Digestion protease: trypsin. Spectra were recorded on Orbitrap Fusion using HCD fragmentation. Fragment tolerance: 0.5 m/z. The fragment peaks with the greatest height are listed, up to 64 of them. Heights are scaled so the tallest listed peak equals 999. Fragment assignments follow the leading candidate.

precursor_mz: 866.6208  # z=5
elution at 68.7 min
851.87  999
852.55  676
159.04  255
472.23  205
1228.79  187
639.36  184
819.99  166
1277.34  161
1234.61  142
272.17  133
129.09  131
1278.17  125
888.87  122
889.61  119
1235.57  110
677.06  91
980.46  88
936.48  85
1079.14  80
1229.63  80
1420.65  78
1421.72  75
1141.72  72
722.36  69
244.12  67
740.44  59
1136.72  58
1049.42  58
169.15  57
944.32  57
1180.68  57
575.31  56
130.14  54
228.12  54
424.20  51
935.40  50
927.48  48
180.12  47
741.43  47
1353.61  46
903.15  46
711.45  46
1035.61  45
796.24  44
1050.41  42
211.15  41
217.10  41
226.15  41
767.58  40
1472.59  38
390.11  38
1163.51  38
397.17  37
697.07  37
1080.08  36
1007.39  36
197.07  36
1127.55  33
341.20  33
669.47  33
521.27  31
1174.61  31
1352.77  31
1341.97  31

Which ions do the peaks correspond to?
851.87 = y22+++; 159.04 = Imm-W; 472.23 = y7++; 1228.79 = y21++; 1277.34 = y22++; 1234.61 = b12; 272.17 = y2; 888.87 = b16++ or y23-H2O+++; 1235.57 = b12 13C; 677.06 = y11++; 1079.14 = y18++; 1420.65 = b13; 1421.72 = b13 13C; 1136.72 = y19++; 228.12 = b2; 424.20 = b4; 935.40 = b9; 1035.61 = y17++; 796.24 = y6; 211.15 = b2-NH3; 767.58 = b14++; 1163.51 = b11; 1127.55 = y9; 521.27 = b5; 1352.77 = y11

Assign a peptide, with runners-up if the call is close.
KVPVPEGLDLDAWINEPPSDSESEDEKPKAIFHEEEPR 99%

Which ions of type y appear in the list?
y2, y6, y7, y9, y11, y17, y18, y19, y21 and y22.

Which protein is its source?
AP-3 complex subunit delta-1 (Ap3d1, O54774), residues 614 to 651.

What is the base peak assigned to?
Peak at m/z 851.87, assigned y22+++: the last 22 residues (PPSDSESEDEKPKAIFHEEEPR), charge 3+.